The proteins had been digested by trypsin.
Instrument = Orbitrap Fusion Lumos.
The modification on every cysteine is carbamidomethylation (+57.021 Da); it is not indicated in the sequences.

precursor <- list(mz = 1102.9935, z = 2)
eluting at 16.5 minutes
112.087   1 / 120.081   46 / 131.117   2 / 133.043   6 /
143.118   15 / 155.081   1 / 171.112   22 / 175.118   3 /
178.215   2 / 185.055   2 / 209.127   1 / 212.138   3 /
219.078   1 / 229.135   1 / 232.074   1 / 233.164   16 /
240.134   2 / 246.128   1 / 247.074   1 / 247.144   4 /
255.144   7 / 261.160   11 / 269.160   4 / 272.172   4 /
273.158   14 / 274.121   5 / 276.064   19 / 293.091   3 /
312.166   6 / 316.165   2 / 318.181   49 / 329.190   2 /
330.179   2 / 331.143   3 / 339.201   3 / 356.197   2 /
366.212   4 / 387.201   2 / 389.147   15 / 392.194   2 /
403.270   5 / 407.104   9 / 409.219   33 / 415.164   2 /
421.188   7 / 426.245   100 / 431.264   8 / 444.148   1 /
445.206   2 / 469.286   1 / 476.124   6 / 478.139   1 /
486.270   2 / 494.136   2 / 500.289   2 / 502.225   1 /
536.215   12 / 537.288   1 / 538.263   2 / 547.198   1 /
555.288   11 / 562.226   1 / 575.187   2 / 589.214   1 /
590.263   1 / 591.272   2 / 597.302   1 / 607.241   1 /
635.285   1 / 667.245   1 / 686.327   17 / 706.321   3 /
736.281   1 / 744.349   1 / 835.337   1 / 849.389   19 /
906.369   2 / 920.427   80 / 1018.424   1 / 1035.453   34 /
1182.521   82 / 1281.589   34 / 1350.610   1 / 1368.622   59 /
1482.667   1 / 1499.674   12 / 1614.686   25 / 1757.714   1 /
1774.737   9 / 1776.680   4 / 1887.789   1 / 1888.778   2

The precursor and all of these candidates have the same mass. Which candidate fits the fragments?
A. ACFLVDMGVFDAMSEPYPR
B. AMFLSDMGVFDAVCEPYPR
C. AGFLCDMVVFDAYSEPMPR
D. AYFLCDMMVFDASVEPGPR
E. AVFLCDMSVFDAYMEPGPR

Select E (AVFLCDMSVFDAYMEPGPR). The counts of b and y ions that match are 7 for A, 3 for B, 2 for C, 5 for D and 19 for E.

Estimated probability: 99%
Marked peaks: 175.118 y1 | 272.172 y2 | 329.190 y3 | 426.245 y4 | 555.288 y5 | 686.327 y6 | 849.389 y7 | 920.427 y8 | 1035.453 y9 | 1182.521 y10 | 1281.589 y11 | 1368.622 y12 | 1499.674 y13 | 1614.686 y14 | 1887.789 y16 | 171.112 b2 | 318.181 b3 | 431.264 b4 | 706.321 b6 | 255.144 y2-NH3 | 312.166 y3-NH3 | 409.219 y4-NH3 | 538.263 y5-NH3 | 1018.424 y9-NH3 | 1350.610 y12-H2O | 143.118 a2 | 403.270 a4 | 155.081 int(PG) | 219.078 int(MS) | 233.164 int(FL-CO) | 246.128 int(LC-CO) | 247.074 int(DM) | 247.144 int(VF) | 261.160 int(FL) | 274.121 int(LC) | 276.064 int(CD) | 389.147 int(LCD) | 407.104 int(CDM) | 415.164 int(MEPG) | 421.188 int(FLC) | 494.136 int(CDMS) | 536.215 int(FLCD) | 112.087 immonium R-NH3 | 120.081 immonium F | 133.043 immonium C(cam) | 1888.778 y16 isotope